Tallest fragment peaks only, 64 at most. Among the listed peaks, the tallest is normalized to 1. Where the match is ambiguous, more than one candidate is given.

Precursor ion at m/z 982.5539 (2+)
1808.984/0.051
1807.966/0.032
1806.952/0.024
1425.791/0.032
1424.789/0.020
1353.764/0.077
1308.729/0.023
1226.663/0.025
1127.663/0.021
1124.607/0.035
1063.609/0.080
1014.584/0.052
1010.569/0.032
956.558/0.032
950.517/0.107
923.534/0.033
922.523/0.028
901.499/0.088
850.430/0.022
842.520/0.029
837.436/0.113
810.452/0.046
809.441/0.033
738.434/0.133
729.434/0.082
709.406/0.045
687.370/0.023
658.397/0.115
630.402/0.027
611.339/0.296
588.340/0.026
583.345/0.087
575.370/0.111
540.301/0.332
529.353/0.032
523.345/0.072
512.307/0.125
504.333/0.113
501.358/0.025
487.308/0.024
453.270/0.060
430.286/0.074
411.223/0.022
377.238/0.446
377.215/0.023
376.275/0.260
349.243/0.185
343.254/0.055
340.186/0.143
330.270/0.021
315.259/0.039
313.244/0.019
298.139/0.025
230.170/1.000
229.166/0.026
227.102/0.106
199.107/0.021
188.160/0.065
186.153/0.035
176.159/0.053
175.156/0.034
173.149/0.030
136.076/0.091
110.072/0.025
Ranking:
* [TMT6plex]-FYAPELLYYAQK[TMT6plex] (firm)
Theoretical neutral mass: 1963.0861 Da; Error: +3.6 ppm; Intensity explained: 77%; Cleavages seen: 10 of 11; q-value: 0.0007; Species: Oryctolagus cuniculus; Precursor neutral mass: 1963.093 Da; Order not shown by the fragments: P4-E5
Explained peaks:
1808.984/0.051 <unassigned>
1807.966/0.032 <unassigned>
1806.952/0.024 <unassigned>
1425.791/0.032 <y10 isotope>
1424.789/0.020 <y10>
1353.764/0.077 <y9>
1308.729/0.023 <unassigned>
1226.663/0.025 <b8>
1127.663/0.021 <y7>
1124.607/0.035 <unassigned>
1063.609/0.080 <b7>
1014.584/0.052 <y6>
1010.569/0.032 <unassigned>
956.558/0.032 <unassigned>
950.517/0.107 <b6>
923.534/0.033 <a6 isotope>
922.523/0.028 <a6>
901.499/0.088 <y5>
850.430/0.022 <unassigned>
842.520/0.029 <unassigned>
837.436/0.113 <b5>
810.452/0.046 <unassigned>
809.441/0.033 <a5>
738.434/0.133 <y4>
729.434/0.082 <unassigned>
709.406/0.045 <unassigned>
687.370/0.023 <unassigned>
658.397/0.115 <unassigned>
630.402/0.027 <unassigned>
611.339/0.296 <b3>
588.340/0.026 <unassigned>
583.345/0.087 <a3>
575.370/0.111 <y3>
540.301/0.332 <b2>
529.353/0.032 <unassigned>
523.345/0.072 <unassigned>
512.307/0.125 <a2>
504.333/0.113 <y2>
501.358/0.025 <unassigned>
487.308/0.024 <y2-NH3>
453.270/0.060 <internal PELL>
430.286/0.074 <unassigned>
411.223/0.022 <internal APEL>
377.238/0.446 <b1>
377.215/0.023 <unassigned>
376.275/0.260 <y1>
349.243/0.185 <a1>
343.254/0.055 <unassigned>
340.186/0.143 <internal PEL>
330.270/0.021 <unassigned>
315.259/0.039 <unassigned>
313.244/0.019 <unassigned>
298.139/0.025 <internal APE>
230.170/1.000 <tag ion>
229.166/0.026 <unassigned>
227.102/0.106 <internal PE>
199.107/0.021 <internal PE-CO>
188.160/0.065 <unassigned>
186.153/0.035 <unassigned>
176.159/0.053 <unassigned>
175.156/0.034 <unassigned>
173.149/0.030 <unassigned>
136.076/0.091 <immonium Y>
110.072/0.025 <unassigned>

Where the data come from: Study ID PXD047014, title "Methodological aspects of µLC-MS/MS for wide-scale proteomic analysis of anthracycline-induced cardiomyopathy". The biological material was derived from Oryctolagus cuniculus. The enzyme used for digestion was trypsin. The fragmentation method was HCD, and the measurements were made on Q Exactive.